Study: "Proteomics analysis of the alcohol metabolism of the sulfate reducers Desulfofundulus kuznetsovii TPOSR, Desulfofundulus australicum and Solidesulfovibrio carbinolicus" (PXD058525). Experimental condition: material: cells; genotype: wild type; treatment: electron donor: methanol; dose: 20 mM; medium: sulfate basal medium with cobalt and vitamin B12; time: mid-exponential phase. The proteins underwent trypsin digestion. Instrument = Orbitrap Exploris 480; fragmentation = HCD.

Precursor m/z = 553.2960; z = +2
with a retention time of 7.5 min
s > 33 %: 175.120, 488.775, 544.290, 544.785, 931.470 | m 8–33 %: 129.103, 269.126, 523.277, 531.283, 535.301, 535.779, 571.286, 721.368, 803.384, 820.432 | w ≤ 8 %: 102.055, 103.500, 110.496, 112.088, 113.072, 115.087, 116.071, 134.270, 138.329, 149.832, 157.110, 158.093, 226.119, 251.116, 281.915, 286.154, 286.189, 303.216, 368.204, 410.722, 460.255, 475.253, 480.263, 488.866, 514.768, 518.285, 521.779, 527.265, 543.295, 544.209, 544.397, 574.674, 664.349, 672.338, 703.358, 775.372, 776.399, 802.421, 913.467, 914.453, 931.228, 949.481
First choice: ERVGETMKR
Confidence: 0.99
Next best: n/a
Chemical formula: C44H80N16O15S | Precursor error: +5.8 ppm | Intensity explained: 82% | Cleavages seen: 8 of 8 | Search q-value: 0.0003 | Source protein: Dissimilatory-type sulfite reductase subunit alpha (dsrA, A0A4P6I528) | Precursor neutral mass: 1104.577 Da | Residues the ladder does not order: none
Assigned peaks:
544.785 → precursor-NH3++
544.290 → precursor-H2O++
488.775 → y8++
175.120 → y1
931.470 → b8
820.432 → y7
721.368 → y6
535.301 → y4
269.126 → b2-NH3
571.286 → b5
803.384 → b7
286.154 → b2
480.263 → y8-NH3++
802.421 → y7-H2O
410.722 → y7++
158.093 → y1-NH3
913.467 → b8-H2O
914.453 → b8-NH3
703.358 → y6-H2O
286.189 → y2-NH3
664.349 → y5
672.338 → b6
303.216 → y2
543.295 → a5
157.110 → y1-H2O
112.088 → immonium R-NH3
102.055 → a1